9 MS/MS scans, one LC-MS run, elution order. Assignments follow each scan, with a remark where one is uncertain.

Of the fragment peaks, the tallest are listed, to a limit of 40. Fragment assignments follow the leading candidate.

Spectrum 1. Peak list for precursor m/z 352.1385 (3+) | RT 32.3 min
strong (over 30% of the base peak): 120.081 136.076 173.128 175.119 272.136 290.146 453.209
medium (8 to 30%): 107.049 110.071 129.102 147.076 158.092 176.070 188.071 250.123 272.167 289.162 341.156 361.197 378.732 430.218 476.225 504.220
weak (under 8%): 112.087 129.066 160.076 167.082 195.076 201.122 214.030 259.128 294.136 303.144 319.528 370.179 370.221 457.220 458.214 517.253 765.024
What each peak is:
mz,ion
175.119,y1 +R
290.146,y2 +D
453.209,y3 +Y
272.136,b2 +RD
158.092,y1-17
341.156,b3-98
504.220,b4-98
112.087,Imm-R-17
136.076,Imm-Y
ID: RDS[Phospho]YYDR
Conf.: 0.98
Alternatives: none found
Intensity explained: 50%; Cleavages seen: 4 of 6; Taxon: Homo sapiens

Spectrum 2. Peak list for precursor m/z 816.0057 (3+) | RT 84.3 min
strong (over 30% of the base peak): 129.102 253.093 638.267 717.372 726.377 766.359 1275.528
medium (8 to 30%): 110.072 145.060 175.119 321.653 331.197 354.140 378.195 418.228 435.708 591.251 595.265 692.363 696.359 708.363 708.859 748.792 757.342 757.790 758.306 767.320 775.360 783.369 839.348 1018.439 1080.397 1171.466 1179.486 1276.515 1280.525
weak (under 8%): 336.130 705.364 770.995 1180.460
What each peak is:
mz,ion
331.197,y3 +PSK
418.228,y4 +S
1018.439,y10
1275.528,y12 +PC[Carbamidomethyl]
638.267,y12^2+
1171.466,b11
129.102,y1-18
591.251,b6-98
110.072,Imm-H
ID: HEAPSS[Phospho]PISGQPC[Carbamidomethyl]GDDQNASPSK
Conf.: 0.40
Alternatives: HEAPS[Phospho]SPISGQPC[Carbamidomethyl]GDDQNASPSK (confidence 0.15)
Same sequence; the site is what is uncertain.

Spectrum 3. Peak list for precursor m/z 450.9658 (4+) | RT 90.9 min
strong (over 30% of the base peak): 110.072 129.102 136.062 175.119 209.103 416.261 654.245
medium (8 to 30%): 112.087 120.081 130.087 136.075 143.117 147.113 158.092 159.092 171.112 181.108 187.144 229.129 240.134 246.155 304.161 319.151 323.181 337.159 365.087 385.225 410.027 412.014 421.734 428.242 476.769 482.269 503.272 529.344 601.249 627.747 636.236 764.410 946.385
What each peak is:
mz,ion
175.119,y1 +R
246.155,y2 +A
416.261,y4 +GI
529.344,y5 +L
209.103,b2 +HA
337.159,b3 +Q
654.245,b6 +DSD
158.092,y1-17
229.129,y2-17
319.151,b3-18
636.236,b6-18
627.747,b11-18^2+
181.108,a2
143.117,int LG-28
171.112,int LG
110.072,Imm-H
112.087,Imm-R-17
ID: HAQDSDPRS[Phospho]PTLGIAR
Conf.: 0.80
Alternatives: HAQDSDPRSPT[Phospho]LGIAR (confidence 0.10)
Same sequence; the site is what is uncertain.
Taxon: Homo sapiens

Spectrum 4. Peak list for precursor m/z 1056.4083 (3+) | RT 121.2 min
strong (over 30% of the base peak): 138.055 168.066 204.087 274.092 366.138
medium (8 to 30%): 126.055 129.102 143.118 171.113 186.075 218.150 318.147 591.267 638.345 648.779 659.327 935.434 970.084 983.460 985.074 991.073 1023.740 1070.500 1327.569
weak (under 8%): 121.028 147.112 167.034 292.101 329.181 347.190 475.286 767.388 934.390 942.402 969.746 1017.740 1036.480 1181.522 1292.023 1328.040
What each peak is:
mz,ion
147.112,y1 +K
218.150,y2 +A
347.190,y3 +E
475.286,y4 +K
638.345,y5 +Y
767.388,y6 +E
983.460,y8 +TD
171.113,b2 +GL
318.147,b3 +M[Oxidation]
659.327,b7
1070.500,b11
129.102,y1-18
329.181,y3-18
1181.522,y10-98
591.267,y10-98^2+
648.779,y11-98^2+
143.118,a2
1023.740,precursor-98^3+
ID: GLM[Oxidation]AGGRPEGQYS[Phospho]EDEDT[Phospho]DTDEYKEAK
Conf.: 0.70
Alternatives: GLM[Oxidation]AGGRPEGQY[Phospho]SEDEDT[Phospho]DTDEYKEAK (confidence 0.25)
Same sequence; the site is what is uncertain.
Taxon: Homo sapiens

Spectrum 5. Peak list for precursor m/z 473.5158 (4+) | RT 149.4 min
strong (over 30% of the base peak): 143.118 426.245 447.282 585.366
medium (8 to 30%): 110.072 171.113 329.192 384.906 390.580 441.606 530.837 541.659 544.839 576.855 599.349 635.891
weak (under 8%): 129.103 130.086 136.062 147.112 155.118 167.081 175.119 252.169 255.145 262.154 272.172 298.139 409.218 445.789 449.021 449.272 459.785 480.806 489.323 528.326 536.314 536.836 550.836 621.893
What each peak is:
mz,ion
175.119,y1 +R
272.172,y2 +P
329.192,y3 +G
426.245,y4 +P
262.154,y5^2+ +P
171.113,b2 +AV
480.806,b9^2+
544.839,b10^2+ +Q
255.145,y2-17
409.218,y4-17
635.891,b12-98^2+
143.118,a2
449.021,precursor-98^4+
449.272,precursor-98^4+ 13C
ID: AVPGRRPILQLS[Phospho]PPGPR
Conf.: 0.99
Alternatives: none found
Intensity explained: 42%; Cleavages seen: 8 of 16; Taxon: Homo sapiens

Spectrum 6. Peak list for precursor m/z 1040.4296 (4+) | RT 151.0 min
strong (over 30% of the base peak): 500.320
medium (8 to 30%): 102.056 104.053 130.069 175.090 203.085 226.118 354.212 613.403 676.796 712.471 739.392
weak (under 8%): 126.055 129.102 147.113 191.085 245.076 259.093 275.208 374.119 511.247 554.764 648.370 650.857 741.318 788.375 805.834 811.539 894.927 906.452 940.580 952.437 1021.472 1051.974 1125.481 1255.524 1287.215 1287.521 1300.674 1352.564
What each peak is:
mz,ion
147.113,y1 +K
275.208,y2 +K
500.320,y4 +PQ
613.403,y5 +I
712.471,y6 +V
811.539,y7 +V
940.580,y8 +E
650.857,y12^2+
894.927,y16^2+
952.437,y17^2+ +D
203.085,b2 +MA
554.764,b10^2+
129.102,y1-18
1051.974,y19-17^2+
1125.481,y20-17^2+
175.090,a2
226.118,int PQ
245.076,int ED
259.093,int EE
354.212,int PQK
374.119,int EED
648.370,int PPPKEV
102.056,Imm-E
104.053,Imm-M
ID: MAPPPKEVEEDS[Phospho]EDEEM[Oxidation]SEDEEDDSSGEEVVIPQKK
Conf.: 0.50
Alternatives: MAPPPKEVEEDSEDEEM[Oxidation]S[Phospho]EDEEDDSSGEEVVIPQKK (confidence 0.40)
Same sequence; the site is what is uncertain.
Taxon: Homo sapiens

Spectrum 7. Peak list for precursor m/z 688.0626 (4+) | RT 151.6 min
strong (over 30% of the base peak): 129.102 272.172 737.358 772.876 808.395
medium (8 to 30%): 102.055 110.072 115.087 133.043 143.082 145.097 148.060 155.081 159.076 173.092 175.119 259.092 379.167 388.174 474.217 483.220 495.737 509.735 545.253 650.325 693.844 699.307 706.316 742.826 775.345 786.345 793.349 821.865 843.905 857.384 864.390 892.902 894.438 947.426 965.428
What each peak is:
mz,ion
175.119,y1 +R
272.172,y2 +P
699.307,y11^2+
742.826,y12^2+ +S
786.345,y13^2+ +S
821.865,y14^2+ +A
857.384,y15^2+ +A
892.902,y16^2+ +A
706.316,b7
793.349,b8 +S
864.390,b9 +A
965.428,b10 +T
483.220,b10^2+
650.325,y11-98^2+
693.844,y12-98^2+
737.358,y13-98^2+
772.876,y14-98^2+
808.395,y15-98^2+
843.905,y16-98^2+
894.438,y17-98^2+
775.345,b8-18
388.174,b8-18^2+
947.426,b10-18
474.217,b10-18^2+
509.735,b11-18^2+
545.253,b12-18^2+
115.087,int AA-28
143.082,int AA
145.097,int AT-28
155.081,int AT-18
159.076,int AS
173.092,int AT
259.092,int EE
102.055,Imm-E
133.043,Imm-C(cam)
ID: KASATC[Carbamidomethyl]SSATAAASSGLEEWTSRS[Phospho]PR
Conf.: 0.80
Alternatives: none found

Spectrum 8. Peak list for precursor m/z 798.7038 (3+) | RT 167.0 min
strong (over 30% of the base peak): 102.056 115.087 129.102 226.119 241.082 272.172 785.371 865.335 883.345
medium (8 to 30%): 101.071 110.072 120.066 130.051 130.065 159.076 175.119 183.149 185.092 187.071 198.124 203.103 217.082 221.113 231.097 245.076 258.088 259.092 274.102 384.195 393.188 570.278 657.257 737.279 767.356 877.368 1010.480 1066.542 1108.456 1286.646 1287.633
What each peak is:
mz,ion
120.066,y1 +T
221.113,y2 +T
877.368,y8
1286.646,y12
883.345,b7
1108.456,b9 +PQ
102.056,y1-18
203.103,y2-18
384.195,b4-98
570.278,b5-98
737.279,b6-18
785.371,b7-98
865.335,b7-18
393.188,b7-98^2+
1010.480,b9-98
198.124,int QP-28
217.082,int DT
226.119,int QP
258.088,int PC[Carbamidomethyl]
274.102,int GDT
101.071,Imm-Q
ID: TRGS[Phospho]WSQPQPLKAPC[Carbamidomethyl]LNGDTT
Conf.: 0.70
Alternatives: T[Phospho]RGSWSQPQPLKAPC[Carbamidomethyl]LNGDTT (confidence 0.15)
Same sequence; the site is what is uncertain.
Taxon: Homo sapiens

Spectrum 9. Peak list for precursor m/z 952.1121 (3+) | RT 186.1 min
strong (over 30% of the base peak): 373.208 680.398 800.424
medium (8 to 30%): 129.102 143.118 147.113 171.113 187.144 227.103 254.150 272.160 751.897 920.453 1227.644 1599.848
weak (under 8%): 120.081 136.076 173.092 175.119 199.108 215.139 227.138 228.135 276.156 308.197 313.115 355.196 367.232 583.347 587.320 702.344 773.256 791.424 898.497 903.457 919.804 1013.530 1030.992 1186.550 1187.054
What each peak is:
mz,ion
147.113,y1 +K
276.156,y2 +E
373.208,y3 +P
583.347,y5 +PL
680.398,y6 +P
898.497,y8 +AF
1013.530,y9 +D
751.897,y13^2+
1599.848,y14 +P
800.424,y14^2+
171.113,b2 +VA
272.160,b3 +T
129.102,y1-18
355.196,y3-18
791.424,y14-18^2+
1186.550,y21-98^2+
254.150,b3-18
367.232,b4-18
143.118,a2
173.092,int AT
187.144,int TL-28
199.108,int PT
215.139,int TL
227.103,int PE
228.135,int LN
308.197,int PPL
587.320,int PPTYK
702.344,int PPTYKD
120.081,Imm-F
136.076,Imm-Y
1187.054,y21-98^2+ 13C
ID: VATLNS[Phospho]EEESDPPTYKDAFPPLPEK
Conf.: 0.55
Alternatives: VATLNSEEES[Phospho]DPPTYKDAFPPLPEK (confidence 0.40)
Same sequence; the site is what is uncertain.
Taxon: Homo sapiens

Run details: The biological source of the sample is Homo sapiens. Sample details: health: multiple myeloma; strain: AMO-1; extract: phosphopeptide enrichment (Fe3+-IMAC). The digest was prepared with trypsin. Setup: Q Exactive Plus, HCD.